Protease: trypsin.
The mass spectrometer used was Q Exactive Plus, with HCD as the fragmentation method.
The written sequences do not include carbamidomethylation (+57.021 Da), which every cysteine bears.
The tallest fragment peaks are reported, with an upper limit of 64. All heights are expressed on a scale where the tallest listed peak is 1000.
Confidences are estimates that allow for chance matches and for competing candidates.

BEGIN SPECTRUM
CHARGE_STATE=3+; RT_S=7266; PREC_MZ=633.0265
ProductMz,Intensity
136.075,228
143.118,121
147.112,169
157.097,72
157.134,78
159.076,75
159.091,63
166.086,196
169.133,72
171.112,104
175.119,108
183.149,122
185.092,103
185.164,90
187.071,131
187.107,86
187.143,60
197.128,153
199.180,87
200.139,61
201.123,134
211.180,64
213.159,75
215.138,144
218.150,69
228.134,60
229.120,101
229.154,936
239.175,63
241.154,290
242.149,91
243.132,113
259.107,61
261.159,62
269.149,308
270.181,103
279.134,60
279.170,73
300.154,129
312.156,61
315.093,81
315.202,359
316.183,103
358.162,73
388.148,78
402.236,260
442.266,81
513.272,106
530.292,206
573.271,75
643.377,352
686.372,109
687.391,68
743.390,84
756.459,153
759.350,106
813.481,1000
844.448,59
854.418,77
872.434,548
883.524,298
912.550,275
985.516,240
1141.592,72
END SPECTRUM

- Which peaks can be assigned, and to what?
    147.112 y1 +K
  218.150 y2 +A
  315.202 y3 +P
  402.236 y4 +S
  530.292 y5 +Q
  643.377 y6 +L
  756.459 y7 +L
  166.086 b3(2+) +SKN[+0.9840]
  686.372 b6 +ELI
  872.434 b8 +AD
  200.139 y2-H2O
  201.123 y2-NH3
  513.272 y5-NH3
  854.418 b8-H2O
  270.181 int. VVA
  300.154 int. IAD
  358.162 int. N[+0.9840]EL
  442.266 int. LLQS

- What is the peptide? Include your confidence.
  SKN[+0.9840]ELIADVVALLQSPAK (fairly high, 90%)